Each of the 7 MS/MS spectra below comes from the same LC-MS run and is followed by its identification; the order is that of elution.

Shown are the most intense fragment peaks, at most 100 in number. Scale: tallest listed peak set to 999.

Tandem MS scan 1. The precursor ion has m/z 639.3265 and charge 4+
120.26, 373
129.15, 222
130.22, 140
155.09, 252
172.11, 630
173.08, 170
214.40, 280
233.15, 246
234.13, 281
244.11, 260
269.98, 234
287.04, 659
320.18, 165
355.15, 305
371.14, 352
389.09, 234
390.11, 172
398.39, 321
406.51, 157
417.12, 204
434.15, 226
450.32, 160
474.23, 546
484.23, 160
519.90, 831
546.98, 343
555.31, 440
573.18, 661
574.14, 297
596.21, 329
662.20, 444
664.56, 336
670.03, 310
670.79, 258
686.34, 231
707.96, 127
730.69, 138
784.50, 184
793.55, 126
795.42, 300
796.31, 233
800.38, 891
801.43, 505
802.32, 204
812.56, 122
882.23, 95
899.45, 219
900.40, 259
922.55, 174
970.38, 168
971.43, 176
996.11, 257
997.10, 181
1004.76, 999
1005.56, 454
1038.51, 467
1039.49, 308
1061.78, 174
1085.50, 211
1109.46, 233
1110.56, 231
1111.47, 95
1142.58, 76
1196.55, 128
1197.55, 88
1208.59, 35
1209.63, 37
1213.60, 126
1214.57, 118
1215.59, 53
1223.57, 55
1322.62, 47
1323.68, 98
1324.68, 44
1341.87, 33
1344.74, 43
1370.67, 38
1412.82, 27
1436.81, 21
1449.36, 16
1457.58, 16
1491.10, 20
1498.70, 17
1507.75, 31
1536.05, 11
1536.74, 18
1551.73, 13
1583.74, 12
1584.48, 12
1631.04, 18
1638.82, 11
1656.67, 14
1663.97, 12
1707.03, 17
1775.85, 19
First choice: NGDFLPTRLQAQQDAVNIVCHSK 0.99
PTMs: none
Molecular formula: C109H176N34O35S
Annotated peaks: {"1004.76": "y18++", "800.38": "y7+", "573.18": "y5+", "287.04": "b3+", "172.11": "b2+", "474.23": "y4+", "801.43": "y7+ isotope", "371.14": "y3+", "670.03": "y18+++", "795.42": "y21+++", "574.14": "y5+ isotope", "234.13": "y2+", "155.09": "b2-NH3+", "269.98": "b3-NH3+", "686.34": "y6+", "434.15": "b4+", "129.15": "y1-H2O+", "899.45": "y8+", "1085.50": "y10+", "417.12": "b4-NH3+", "970.38": "y9+", "450.32": "y8++", "1196.55": "y11-NH3+ or b11-NH3+", "707.96": "y19+++", "1213.60": "y11+ or b11+", "1323.68": "b12-H2O+", "1142.58": "b10+", "1324.68": "b12-H2O+ isotope", "1412.82": "y13+"}

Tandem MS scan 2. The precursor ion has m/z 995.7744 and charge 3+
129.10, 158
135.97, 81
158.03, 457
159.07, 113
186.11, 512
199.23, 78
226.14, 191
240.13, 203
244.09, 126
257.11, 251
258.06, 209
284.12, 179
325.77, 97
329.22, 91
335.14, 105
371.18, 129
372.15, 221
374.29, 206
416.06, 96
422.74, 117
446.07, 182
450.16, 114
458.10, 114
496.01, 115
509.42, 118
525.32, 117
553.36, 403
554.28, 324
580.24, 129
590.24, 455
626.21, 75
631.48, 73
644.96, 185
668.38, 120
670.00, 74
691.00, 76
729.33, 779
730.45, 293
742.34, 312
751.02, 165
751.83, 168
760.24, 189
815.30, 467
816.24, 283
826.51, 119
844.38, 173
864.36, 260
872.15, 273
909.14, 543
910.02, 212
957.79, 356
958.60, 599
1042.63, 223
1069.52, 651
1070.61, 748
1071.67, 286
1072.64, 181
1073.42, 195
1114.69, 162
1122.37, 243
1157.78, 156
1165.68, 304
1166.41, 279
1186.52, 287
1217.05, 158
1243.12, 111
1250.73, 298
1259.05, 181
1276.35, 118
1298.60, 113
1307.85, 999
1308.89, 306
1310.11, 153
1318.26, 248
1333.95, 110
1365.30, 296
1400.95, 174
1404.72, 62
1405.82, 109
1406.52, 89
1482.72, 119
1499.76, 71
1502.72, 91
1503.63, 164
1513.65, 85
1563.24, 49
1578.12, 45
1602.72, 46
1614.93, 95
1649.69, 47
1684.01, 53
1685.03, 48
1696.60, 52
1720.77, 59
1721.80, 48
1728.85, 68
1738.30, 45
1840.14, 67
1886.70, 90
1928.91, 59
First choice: NAADPWSSWNEPKPSSDNTGDPWGNQK 0.99
PTMs: none
Molecular formula: C129H181N37O46
Annotated peaks: {"1307.85": "y23++", "729.33": "y6+", "186.11": "b2+", "158.03": "a2+", "957.79": "y26+++", "742.34": "b7+ or b13++", "1365.30": "y24++", "730.45": "y6+ isotope", "1166.41": "y21++", "872.15": "y23+++", "864.36": "y16++", "257.11": "b3+", "1122.37": "y20++", "372.15": "b4+", "240.13": "b3-NH3+", "446.07": "y4+", "1259.05": "y22++", "1400.95": "y25++", "844.38": "y7+", "751.83": "y14++", "129.10": "y1-H2O+ or b3++", "371.18": "y3-H2O+", "422.74": "y7++", "1502.72": "y14+", "1649.69": "b15-H2O+"}

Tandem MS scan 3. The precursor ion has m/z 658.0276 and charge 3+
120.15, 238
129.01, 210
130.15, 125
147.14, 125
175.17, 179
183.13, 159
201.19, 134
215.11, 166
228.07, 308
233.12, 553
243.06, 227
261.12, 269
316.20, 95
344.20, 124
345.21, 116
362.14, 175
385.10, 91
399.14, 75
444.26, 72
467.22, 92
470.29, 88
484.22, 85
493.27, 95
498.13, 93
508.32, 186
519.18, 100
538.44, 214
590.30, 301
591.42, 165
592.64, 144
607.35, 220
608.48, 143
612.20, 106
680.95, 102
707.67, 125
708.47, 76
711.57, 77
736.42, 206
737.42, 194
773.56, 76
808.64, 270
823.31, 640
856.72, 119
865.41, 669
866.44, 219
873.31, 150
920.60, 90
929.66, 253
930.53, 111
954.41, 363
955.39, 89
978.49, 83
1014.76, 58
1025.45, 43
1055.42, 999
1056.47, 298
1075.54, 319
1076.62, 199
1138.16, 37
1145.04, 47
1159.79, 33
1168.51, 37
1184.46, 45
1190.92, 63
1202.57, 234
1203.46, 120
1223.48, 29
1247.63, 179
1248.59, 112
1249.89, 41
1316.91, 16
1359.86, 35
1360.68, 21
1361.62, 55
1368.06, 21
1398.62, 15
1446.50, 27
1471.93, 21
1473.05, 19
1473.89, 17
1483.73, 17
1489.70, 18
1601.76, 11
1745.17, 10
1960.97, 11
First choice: VQAANQLGDPLGAFPAFKK 0.99
PTMs: none
Molecular formula: C91H142N24O25
Annotated peaks: {"865.41": "y8+", "1075.54": "y10+", "228.07": "b2+", "590.30": "y5+", "120.15": "immonium F", "866.44": "y8+ isotope", "538.44": "y10++", "129.01": "y1-H2O+", "1076.62": "y10+ isotope", "737.42": "y6+", "1247.63": "y12+", "873.31": "y17++", "147.14": "y1+", "1248.59": "y12+ isotope", "612.20": "b6+", "680.95": "y13++", "493.27": "y4+", "498.13": "b10++", "467.22": "b5-NH3+", "484.22": "b5+", "978.49": "y9+"}

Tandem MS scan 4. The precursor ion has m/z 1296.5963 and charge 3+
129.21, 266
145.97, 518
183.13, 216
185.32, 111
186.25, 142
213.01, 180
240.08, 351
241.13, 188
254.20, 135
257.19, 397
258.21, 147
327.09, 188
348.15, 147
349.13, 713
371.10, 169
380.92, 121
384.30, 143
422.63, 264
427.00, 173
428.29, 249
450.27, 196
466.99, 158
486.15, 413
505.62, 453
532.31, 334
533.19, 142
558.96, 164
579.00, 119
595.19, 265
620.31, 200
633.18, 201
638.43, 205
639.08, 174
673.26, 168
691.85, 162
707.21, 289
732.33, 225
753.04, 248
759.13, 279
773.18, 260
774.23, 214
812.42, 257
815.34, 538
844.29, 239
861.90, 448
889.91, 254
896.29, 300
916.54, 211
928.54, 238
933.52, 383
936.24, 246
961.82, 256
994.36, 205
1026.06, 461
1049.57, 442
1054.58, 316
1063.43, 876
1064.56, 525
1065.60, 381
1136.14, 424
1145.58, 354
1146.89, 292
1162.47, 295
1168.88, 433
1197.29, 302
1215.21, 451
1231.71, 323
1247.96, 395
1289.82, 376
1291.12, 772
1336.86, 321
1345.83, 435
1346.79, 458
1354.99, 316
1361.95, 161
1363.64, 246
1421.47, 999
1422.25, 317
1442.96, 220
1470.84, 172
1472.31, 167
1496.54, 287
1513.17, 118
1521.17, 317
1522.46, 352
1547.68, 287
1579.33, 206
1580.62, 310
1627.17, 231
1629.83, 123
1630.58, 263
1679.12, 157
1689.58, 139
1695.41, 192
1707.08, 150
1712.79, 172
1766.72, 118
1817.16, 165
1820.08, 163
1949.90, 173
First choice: QQSGTETDTVTFEASQQQQNFGEALVFTNSQHSSR 0.90
PTMs: none
Molecular formula: C162H247N49O63
Annotated peaks: {"1421.47": "y25++", "1063.43": "y9+", "349.13": "y3+", "815.34": "y7+", "1064.56": "y9+ isotope", "1346.79": "y12+", "486.15": "y4+", "257.19": "b2+", "240.08": "b2-NH3+", "532.31": "y9++", "1521.17": "y27++", "1197.29": "y21++", "1162.47": "y10+", "129.21": "b2++", "961.82": "y17++", "1363.64": "b25++", "732.33": "b7+", "638.43": "y11++", "327.09": "b3-NH3+", "1470.84": "y26++"}

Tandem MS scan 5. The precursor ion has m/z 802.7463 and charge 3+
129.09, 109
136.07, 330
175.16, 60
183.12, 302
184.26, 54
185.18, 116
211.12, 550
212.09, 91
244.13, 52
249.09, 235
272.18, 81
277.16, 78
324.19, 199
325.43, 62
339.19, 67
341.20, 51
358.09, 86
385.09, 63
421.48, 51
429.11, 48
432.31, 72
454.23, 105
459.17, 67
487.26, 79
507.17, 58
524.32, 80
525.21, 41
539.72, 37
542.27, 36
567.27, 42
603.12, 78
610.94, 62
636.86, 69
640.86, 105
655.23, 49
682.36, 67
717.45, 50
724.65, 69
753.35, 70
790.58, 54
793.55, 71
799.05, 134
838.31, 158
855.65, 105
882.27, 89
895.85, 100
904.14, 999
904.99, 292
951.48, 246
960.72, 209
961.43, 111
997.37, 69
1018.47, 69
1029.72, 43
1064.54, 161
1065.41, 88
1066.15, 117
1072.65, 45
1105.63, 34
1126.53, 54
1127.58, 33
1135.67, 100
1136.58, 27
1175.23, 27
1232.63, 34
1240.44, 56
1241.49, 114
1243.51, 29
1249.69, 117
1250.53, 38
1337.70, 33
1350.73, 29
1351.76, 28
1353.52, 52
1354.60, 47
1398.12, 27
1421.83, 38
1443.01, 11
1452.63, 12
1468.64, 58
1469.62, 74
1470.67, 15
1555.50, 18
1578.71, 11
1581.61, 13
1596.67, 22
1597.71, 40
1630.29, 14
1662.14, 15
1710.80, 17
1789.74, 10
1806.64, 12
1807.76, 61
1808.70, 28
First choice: YLPLLPLQDLNEDEASYKER 0.99
PTMs: none
Molecular formula: C108H168N26O36
Annotated peaks: {"904.14": "y15++", "136.07": "immonium Y", "951.48": "y16-H2O++", "249.09": "a2+", "960.72": "y16++", "799.05": "y13++", "640.86": "b11++ or y16+++", "855.65": "y14++", "882.27": "y7+", "487.26": "b4+", "603.12": "y15+++", "277.16": "b2+", "432.31": "y3+", "753.35": "y6+", "997.37": "y8+", "682.36": "y5+", "175.16": "y1+", "1468.64": "y12+", "1240.44": "y10+", "1126.53": "y9+", "1353.52": "y11+", "1354.60": "y11+ isotope", "1127.58": "y9+ isotope", "1596.67": "y13+"}

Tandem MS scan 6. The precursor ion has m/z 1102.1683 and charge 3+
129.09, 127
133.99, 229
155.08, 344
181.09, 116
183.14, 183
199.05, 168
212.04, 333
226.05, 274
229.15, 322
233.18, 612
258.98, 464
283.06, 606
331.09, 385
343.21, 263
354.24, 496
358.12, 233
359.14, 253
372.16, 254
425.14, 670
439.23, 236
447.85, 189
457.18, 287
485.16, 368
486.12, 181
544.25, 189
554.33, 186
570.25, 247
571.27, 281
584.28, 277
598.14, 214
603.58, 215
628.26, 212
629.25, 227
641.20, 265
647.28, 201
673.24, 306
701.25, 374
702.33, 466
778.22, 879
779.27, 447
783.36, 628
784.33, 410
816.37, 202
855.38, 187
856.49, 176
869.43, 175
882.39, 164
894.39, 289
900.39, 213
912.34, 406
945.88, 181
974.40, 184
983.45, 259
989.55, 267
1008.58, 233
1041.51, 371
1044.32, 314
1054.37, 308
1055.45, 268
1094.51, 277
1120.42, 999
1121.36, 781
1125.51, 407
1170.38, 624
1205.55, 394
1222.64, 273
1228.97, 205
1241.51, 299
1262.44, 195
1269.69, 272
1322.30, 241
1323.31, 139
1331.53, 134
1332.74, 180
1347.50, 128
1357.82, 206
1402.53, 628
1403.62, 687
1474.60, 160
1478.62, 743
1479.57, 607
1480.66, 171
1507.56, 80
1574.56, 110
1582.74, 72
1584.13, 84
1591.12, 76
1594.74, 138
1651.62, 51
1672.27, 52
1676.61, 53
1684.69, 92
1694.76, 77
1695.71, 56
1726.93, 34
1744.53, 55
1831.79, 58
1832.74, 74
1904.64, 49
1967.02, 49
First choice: LYQGAGGMPGGMPGGFPGAGAAPSGGASSGPTIEEVD 0.90
PTMs: none
Molecular formula: C141H214N38O50S2
Annotated peaks: {"1120.42": "b12+", "778.22": "b8+", "1121.36": "b12+ isotope", "1478.62": "b16+", "1403.62": "y15+ isotope", "1402.53": "y15+", "233.18": "y2+", "1479.57": "b16+ isotope", "779.27": "b8+ isotope", "1044.32": "b24++", "133.99": "y1+", "629.25": "b7-H2O+", "647.28": "b7+", "1331.53": "b15+", "1832.74": "b21+ isotope", "1831.79": "b21+"}

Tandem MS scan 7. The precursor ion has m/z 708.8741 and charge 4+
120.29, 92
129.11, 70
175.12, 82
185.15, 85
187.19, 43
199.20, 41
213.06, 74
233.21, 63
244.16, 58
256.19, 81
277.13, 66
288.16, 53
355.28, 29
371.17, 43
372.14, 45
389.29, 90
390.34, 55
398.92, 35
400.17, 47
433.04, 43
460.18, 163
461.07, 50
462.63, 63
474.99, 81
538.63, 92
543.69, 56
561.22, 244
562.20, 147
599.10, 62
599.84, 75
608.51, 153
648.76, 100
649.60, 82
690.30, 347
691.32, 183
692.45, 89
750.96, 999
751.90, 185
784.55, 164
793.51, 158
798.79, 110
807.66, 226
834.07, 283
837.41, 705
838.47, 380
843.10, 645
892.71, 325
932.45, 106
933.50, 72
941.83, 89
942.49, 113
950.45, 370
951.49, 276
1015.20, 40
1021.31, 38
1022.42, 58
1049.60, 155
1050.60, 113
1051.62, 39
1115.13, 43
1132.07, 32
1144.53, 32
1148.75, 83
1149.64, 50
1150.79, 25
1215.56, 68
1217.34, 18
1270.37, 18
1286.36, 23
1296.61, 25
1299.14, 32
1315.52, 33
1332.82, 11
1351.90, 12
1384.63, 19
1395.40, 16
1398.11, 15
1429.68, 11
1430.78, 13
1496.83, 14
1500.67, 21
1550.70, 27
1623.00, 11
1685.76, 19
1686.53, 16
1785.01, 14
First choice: RVKENEDDQTVADLAVVLFETATLR 0.99
PTMs: none
Molecular formula: C122H202N34O43
Annotated peaks: {"750.96": "b13++", "837.41": "y7+", "843.10": "b15++", "838.47": "y7+ isotope", "950.45": "y8+", "690.30": "y6+", "892.71": "b16++ or y24+++", "834.07": "b15-H2O++", "951.49": "y8+ isotope", "561.22": "y5+", "807.66": "b14++", "691.32": "y6+ isotope", "460.18": "y4+", "1049.60": "y9+", "608.51": "b10++", "1050.60": "y9+ isotope", "798.79": "b14-NH3++ or b14-H2O++", "932.45": "y8-H2O+", "648.76": "b11-H2O++", "538.63": "b14+++", "389.29": "y3+", "941.83": "b17++", "1148.75": "y10+", "175.12": "y1+", "256.19": "b2+", "933.50": "y8-H2O+ isotope", "1215.56": "b10+", "288.16": "y2+", "461.07": "y4+ isotope", "1149.64": "y10+ isotope", "372.14": "y3-NH3+", "371.17": "y3-H2O+", "1296.61": "b11-H2O+", "1500.67": "b13+"}

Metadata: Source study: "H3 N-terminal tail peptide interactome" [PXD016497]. Species: Xenopus laevis. The sample: material: egg extract; extract: biotinylated H3.3 N-terminal tail peptide pull-down, streptavidin beads. Digestion: trypsin. Fragmentation was carried out by HCD, with Orbitrap Fusion as the instrument. Expect fragment mass errors of up to 0.5 m/z.